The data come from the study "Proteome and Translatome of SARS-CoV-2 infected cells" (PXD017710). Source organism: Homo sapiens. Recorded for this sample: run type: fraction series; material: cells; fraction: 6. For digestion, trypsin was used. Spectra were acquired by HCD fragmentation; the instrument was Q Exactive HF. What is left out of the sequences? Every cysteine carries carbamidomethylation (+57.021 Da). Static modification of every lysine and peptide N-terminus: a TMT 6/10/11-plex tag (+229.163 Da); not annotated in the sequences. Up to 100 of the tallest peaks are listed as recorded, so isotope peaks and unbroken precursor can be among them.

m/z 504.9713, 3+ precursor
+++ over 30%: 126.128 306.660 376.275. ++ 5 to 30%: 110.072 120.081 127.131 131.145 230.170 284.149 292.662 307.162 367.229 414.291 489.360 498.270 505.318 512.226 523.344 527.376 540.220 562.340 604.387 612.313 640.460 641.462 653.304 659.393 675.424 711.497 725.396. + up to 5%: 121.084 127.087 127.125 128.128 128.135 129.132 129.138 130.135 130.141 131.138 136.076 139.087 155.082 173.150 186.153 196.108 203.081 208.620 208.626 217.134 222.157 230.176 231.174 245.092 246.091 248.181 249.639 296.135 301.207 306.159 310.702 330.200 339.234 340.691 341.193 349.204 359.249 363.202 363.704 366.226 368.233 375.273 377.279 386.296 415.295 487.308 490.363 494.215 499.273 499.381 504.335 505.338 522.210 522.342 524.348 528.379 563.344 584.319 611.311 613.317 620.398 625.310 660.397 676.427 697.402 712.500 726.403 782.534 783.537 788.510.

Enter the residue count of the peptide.
Residue count: 9.

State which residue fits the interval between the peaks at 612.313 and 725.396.
Gap of 113.083 observed, consistent with residue mass 113.084 for leucine or isoleucine (L/I).

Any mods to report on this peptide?
No, there is none to report.

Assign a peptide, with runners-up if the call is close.
1. HMNLLADLK: almost certain, 99%

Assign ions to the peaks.
110.072 immonium H, 126.128 reporter, 127.125 reporter, 127.131 reporter, 128.128 reporter, 128.135 reporter, 129.132 reporter, 129.138 reporter, 130.135 reporter, 130.141 reporter, 131.138 reporter, 131.145 reporter, 230.170 intact tag, 231.174 intact tag isotope, 249.639 b2^2, 306.660 b3^2, 307.162 b3^2 isotope, 339.234 a1, 359.249 y1-NH3, 363.202 b4^2, 363.704 b4^2 isotope, 367.229 b1, 368.233 b1 isotope, 376.275 y1, 377.279 y1 isotope, 489.360 y2, 490.363 y2 isotope, 498.270 b2, 499.273 b2 isotope, 584.319 a3, 604.387 y3, 612.313 b3, 613.317 b3 isotope, 675.424 y4, 676.427 y4 isotope, 697.402 a4, 725.396 b4, 726.403 b4 isotope, 788.510 y5

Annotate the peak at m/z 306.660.
The peak at m/z 306.660 comes from b3^2, that is, the first 3 residues (HMN), charge 2+.

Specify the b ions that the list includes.
b1, b2, b3 and b4.

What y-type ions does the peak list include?
y1, y2, y3, y4 and y5.